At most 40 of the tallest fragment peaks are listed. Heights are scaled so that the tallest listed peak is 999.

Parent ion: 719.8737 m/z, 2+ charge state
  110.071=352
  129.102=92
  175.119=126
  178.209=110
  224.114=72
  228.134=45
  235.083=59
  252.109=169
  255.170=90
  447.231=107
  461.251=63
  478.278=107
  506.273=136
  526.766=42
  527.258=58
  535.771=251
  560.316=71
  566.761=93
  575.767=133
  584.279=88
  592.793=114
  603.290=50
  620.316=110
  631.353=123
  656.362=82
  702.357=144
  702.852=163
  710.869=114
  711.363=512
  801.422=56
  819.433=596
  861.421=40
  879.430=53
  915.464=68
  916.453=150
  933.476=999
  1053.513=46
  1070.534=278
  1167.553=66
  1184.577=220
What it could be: no peptide assigned
Measured neutral mass: 1437.733 Da

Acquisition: This one is from Borreliella burgdorferi. Conditions of this sample: run type: fraction series; strain: B31-5A4; extract: total proteome, high pH reversed-phase fractionation; fraction: fraction 6.